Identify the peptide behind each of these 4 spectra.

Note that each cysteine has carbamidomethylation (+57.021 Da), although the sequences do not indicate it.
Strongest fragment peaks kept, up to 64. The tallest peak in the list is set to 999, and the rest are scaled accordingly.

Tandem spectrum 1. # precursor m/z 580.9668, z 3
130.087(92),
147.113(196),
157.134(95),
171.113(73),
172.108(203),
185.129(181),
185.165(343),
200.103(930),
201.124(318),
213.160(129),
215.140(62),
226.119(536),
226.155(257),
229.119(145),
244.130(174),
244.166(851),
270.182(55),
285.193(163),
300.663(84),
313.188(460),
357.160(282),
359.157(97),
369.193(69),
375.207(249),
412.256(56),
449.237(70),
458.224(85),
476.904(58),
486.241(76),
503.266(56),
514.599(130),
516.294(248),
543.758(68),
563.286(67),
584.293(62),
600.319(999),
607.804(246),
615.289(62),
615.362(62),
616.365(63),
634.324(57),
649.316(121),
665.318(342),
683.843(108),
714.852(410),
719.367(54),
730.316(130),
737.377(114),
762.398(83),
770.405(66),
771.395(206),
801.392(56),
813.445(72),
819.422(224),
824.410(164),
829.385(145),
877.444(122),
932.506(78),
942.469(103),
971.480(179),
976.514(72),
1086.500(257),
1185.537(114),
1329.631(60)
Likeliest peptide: [Carbamyl]-GVIVDKDFSHPQMPK, 0.85
Modifications: carbamylation on the N-terminus
Formula: C77H121N21O23S
Intensity explained: 75%
Protein match: T-complex protein 1 subunit epsilon (CCT5, P48643)
Fragment assignments: [(130.087, "y1-NH3"), (147.113, "y1"), (172.108, "a2"), (185.165, "VI-CO internal"), (200.103, "b2"), (213.160, "VI internal"), (226.119, "PQ internal"), (226.155, "y2-H2O"), (244.130, "DK internal"), (244.166, "y2"), (285.193, "a3"), (300.663, "y5++"), (313.188, "b3"), (357.160, "PQM internal"), (359.157, "DKD internal"), (369.193, "y6++"), (375.207, "y3"), (412.256, "b4"), (458.224, "VDKD internal"), (476.904, "y12+++"), (486.241, "y8++"), (503.266, "y4"), (514.599, "y13+++"), (543.758, "y9++"), (600.319, "y5"), (607.804, "y10++"), (665.318, "y11++"), (683.843, "b12++"), (714.852, "y12++"), (737.377, "y6"), (770.405, "b7"), (771.395, "y13++"), (824.410, "y7"), (971.480, "y8"), (1086.500, "y9"), (1329.631, "y11")]

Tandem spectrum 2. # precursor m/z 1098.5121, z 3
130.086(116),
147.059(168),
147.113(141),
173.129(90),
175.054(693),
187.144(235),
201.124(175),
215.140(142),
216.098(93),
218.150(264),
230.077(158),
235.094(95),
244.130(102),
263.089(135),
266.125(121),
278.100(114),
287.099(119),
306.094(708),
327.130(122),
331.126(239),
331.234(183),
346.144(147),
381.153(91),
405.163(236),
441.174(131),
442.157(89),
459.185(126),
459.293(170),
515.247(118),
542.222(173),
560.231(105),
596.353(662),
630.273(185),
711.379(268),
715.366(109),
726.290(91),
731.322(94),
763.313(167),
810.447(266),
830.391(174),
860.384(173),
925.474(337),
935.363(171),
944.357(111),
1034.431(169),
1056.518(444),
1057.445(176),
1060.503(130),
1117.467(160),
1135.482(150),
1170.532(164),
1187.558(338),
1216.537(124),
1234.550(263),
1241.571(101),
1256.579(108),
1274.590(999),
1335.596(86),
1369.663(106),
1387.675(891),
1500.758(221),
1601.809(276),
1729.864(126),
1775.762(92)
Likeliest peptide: [Carbamyl]-MMVDKDGDVTVTNDGATILSMMDVDHQIAK, 0.90
Modifications: carbamylation on the N-terminus
Formula: C135H225N37O50S4
Intensity explained: 84%
Protein match: T-complex protein 1 subunit epsilon (CCT5, P48643)
Fragment assignments: [(130.086, "y1-NH3"), (147.059, "a1"), (147.113, "y1"), (175.054, "b1"), (187.144, "TI-CO internal"), (201.124, "y2-NH3"), (215.140, "TI internal"), (216.098, "TN internal"), (218.150, "y2"), (230.077, "ND internal"), (235.094, "MM-CO internal"), (244.130, "DK internal"), (263.089, "MM internal"), (266.125, "HQ internal"), (278.100, "a2"), (287.099, "NDG internal"), (306.094, "b2"), (331.126, "TND internal"), (331.234, "y3"), (346.144, "MVD internal"), (381.153, "DHQ internal"), (405.163, "b3"), (459.293, "y4"), (596.353, "y5"), (630.273, "b5-H2O"), (711.379, "y6"), (763.313, "b6"), (810.447, "y7"), (925.474, "y8"), (935.363, "b8"), (1034.431, "b9"), (1056.518, "y9"), (1117.467, "b10-H2O"), (1135.482, "b10"), (1170.532, "y10-NH3"), (1187.558, "y10"), (1216.537, "b11-H2O"), (1234.550, "b11"), (1256.579, "y11-H2O"), (1274.590, "y11"), (1335.596, "b12"), (1369.663, "y12-H2O"), (1387.675, "y12"), (1500.758, "y13"), (1601.809, "y14"), (1729.864, "y16"), (1775.762, "b17-H2O")]

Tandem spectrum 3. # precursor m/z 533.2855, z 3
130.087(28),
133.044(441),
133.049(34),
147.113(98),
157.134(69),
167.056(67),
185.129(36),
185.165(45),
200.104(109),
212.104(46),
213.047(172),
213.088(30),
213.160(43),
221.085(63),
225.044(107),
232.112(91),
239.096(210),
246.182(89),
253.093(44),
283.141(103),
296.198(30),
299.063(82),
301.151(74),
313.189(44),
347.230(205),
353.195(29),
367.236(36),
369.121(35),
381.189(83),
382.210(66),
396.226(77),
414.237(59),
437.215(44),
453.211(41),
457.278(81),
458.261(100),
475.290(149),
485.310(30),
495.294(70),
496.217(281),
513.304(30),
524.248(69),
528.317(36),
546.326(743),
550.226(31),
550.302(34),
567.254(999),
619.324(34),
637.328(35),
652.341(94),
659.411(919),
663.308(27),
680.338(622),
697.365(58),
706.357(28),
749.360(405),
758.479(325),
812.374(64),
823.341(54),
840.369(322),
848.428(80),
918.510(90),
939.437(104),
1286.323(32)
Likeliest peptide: [Carbamyl]-SLHDALCVLAQTVK, 0.85
Modifications: carbamylation on the N-terminus
Formula: C68H116N20O22S
Intensity explained: 75%
Protein match: T-complex protein 1 subunit beta (CCT2, P78371)
Fragment assignments: [(130.087, "y1-NH3"), (133.044, "imm(C(cam))"), (147.113, "y1"), (157.134, "AL-CO internal"), (185.129, "AL internal"), (185.165, "VL-CO internal"), (200.104, "AQ internal"), (213.160, "VL internal"), (246.182, "y2"), (253.093, "HD internal"), (283.141, "AQT-H2O internal"), (301.151, "AQT internal"), (313.189, "LAQ internal"), (347.230, "y3"), (353.195, "a3"), (381.189, "b3"), (414.237, "LAQT internal"), (437.215, "LHDA internal"), (457.278, "y4-H2O"), (458.261, "y4-NH3"), (475.290, "y4"), (496.217, "b4"), (528.317, "y5-H2O"), (546.326, "y5"), (567.254, "b5"), (652.341, "a6"), (659.411, "y6"), (680.338, "b6"), (758.479, "y7"), (812.374, "a7"), (840.369, "b7"), (918.510, "y8"), (939.437, "b8")]

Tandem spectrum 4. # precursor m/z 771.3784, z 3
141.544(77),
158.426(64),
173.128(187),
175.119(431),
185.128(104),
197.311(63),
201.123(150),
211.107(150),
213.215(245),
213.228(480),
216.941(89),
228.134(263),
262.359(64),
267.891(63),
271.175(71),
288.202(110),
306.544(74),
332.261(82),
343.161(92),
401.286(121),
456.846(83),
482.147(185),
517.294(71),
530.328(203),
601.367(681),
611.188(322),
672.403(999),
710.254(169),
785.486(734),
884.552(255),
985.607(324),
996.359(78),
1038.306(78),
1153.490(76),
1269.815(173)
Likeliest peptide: VQDDEVGDGTTSVTVLAAELLR with an aluminium ion in place of three protons (+23.958 Da); the site is not settled, 0.90
Protein match: T-complex protein 1 subunit beta (CCT2, P78371)
Fragment assignments: [(173.128, "VT-CO internal"), (175.119, "y1"), (185.128, "LA internal"), (201.123, "VT internal"), (211.107, "b2-NH3"), (228.134, "b2"), (271.175, "y2-NH3"), (288.202, "y2"), (343.161, "b3"), (401.286, "y3"), (482.147, "b4"), (530.328, "y4"), (601.367, "y5"), (611.188, "b5"), (672.403, "y6"), (710.254, "b6"), (785.486, "y7"), (884.552, "y8"), (985.607, "y9")]

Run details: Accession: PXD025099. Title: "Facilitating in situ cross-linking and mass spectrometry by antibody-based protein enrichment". The specimen is from Homo sapiens. The study tests whether antibody-based enrichment after in situ cross-linking of living cells raises the number of cross-links identified on a target protein and its interactors. Here cell lysates were immunoprecipitated with an antibody against the CCT chaperonin, after no cross-linking, formaldehyde cross-linking or DSS cross-linking. Proteins were subjected to digestion with trypsin. The spectra come from Q Exactive HF, and fragmentation was by HCD.